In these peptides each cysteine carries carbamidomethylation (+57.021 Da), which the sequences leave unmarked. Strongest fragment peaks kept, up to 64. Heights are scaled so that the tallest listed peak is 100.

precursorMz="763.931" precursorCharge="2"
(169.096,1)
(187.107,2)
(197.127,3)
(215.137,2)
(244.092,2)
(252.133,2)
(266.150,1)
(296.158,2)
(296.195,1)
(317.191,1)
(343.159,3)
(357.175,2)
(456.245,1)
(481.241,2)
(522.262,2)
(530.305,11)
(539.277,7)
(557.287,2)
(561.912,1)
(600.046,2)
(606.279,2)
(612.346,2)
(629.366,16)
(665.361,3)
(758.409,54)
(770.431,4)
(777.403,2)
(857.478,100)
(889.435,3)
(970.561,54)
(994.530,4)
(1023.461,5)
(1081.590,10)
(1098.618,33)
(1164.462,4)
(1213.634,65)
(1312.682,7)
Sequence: ITVDQLVEVNVAAR
Match probability: 99%
Lower-ranked matches: none close
Mods: none
Chemical formula: C66H115N19O22
Measured neutral mass: 1525.847 Da
Annotated peaks: 197.127 b2-H2O; 215.137 b2; 244.092 internal DQ; 296.195 b3-H2O; 317.191 y3; 343.159 internal VDQ; 357.175 internal DQL; 530.305 y5; 539.277 b5-H2O; 557.287 b5; 612.346 y6-NH3; 629.366 y6; 758.409 y7; 857.478 y8; 970.561 y9; 1081.590 y10-NH3; 1098.618 y10; 1213.634 y11

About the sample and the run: The material is from Clavibacter nebraskensis NCPPB 2581. Digestion enzyme: trypsin. The measurements were made on Q Exactive.